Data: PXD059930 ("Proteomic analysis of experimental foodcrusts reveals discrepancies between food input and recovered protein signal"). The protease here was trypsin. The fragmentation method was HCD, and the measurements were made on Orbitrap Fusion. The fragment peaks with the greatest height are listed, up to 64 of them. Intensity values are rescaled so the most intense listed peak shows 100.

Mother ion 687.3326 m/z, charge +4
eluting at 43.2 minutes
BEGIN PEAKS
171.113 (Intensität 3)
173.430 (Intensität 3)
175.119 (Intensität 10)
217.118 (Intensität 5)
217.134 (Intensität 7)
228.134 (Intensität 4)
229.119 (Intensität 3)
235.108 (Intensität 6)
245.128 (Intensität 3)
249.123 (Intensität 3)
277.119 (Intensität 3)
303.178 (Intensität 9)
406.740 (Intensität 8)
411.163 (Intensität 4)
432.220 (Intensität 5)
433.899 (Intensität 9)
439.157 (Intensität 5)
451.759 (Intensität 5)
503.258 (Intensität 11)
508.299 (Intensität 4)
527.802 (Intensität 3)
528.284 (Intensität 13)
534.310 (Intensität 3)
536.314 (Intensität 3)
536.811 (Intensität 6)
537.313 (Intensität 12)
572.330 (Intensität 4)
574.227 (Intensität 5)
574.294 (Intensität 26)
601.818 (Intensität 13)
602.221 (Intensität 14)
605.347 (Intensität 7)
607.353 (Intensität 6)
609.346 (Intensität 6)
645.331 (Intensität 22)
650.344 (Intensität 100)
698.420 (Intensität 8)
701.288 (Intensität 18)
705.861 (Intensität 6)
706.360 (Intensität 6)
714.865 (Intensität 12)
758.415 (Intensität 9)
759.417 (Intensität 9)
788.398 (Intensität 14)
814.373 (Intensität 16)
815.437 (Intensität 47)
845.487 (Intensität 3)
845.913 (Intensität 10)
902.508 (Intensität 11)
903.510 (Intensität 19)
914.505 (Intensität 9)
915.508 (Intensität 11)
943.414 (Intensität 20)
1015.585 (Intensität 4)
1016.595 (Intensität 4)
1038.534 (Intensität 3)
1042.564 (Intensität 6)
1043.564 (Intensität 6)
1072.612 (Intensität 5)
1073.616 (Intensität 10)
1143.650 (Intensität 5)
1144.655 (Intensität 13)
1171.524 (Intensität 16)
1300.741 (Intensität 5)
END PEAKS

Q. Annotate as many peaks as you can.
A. 175.119 (y1); 406.740 (y7++); 528.284 (y9++); 601.818 (y10++); 650.344 (y11++); 433.899 (y11+++); 714.865 (y12++); 788.398 (y13++); 845.913 (y14++); 439.157 (b4); 602.221 (b5); 701.288 (b6); 814.373 (b7); 943.414 (b8); 1171.524 (b10); 609.346 (y5-NH3); 1038.534 (y9-NH3); 705.861 (y12-H2O++); 411.163 (a4); 574.227 (a5); 217.134 (internal PF-CO); 229.119 (internal LD); 245.128 (internal PF); 249.123 (internal FE-CO); 277.119 (internal FE); 706.360 (y12-H2O++ isotope)

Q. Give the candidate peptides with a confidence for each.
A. ADDHYVLELDFEPFNESVPRPTR
Confidence in the match: secure
Also possible: n/a

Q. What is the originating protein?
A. Sucrose synthase (SS1, Q42652, Beta vulgaris), residues 72 to 94; the same sequence is also encoded elsewhere (other genes: 2).

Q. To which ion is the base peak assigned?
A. The peak at m/z 650.344 is the ion y11++, which here means the last 11 residues (PFNESVPRPTR), charge 2+.

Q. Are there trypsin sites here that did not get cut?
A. No missed sites.

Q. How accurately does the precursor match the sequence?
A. The mass error is -0.8 ppm, as the calculated m/z is 687.3331.